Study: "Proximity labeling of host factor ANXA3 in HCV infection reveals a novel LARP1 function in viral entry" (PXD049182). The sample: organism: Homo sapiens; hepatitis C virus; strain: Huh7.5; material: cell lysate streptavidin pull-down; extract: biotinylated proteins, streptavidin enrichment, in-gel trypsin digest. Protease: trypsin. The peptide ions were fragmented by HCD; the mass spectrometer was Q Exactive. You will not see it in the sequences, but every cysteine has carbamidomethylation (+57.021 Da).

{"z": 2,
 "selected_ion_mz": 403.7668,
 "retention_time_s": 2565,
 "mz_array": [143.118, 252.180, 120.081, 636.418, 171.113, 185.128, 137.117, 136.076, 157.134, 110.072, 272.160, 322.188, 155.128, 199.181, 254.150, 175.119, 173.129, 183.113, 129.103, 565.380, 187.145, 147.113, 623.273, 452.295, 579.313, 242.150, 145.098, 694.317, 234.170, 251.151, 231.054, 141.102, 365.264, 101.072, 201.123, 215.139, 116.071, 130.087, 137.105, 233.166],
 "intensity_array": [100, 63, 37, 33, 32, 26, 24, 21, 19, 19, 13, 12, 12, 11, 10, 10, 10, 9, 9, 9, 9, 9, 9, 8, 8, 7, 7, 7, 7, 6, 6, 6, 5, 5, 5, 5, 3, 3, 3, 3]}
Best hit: AVAISLPK(+8.01) (high, 99%)
Formula: C31[13C]6H67N7[15N]2O10 | Calculated mass: 805.5153 Da | Error: +4.7 ppm | Explained intensity: 65% | Bonds covered: 6 of 7 | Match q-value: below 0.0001 | Observed mass: 805.519 Da | Stretches of unproven order: A1-V2
Fragment matches:
- a2, 143.118
- y2, 252.180
- y6, 636.418
- b2, 171.113
- internal-AI, 185.128
- y1-H2O, 137.117
- internal-AI-CO, 157.134
- internal-AIS, 272.160
- y1, 155.128
- internal-AIS-H2O, 254.150
- internal-IS-CO, 173.129
- internal-IS-H2O, 183.113
- y5, 565.380
- y4, 452.295
- b3, 242.150
- y2-H2O, 234.170
- y3, 365.264
- internal-IS, 201.123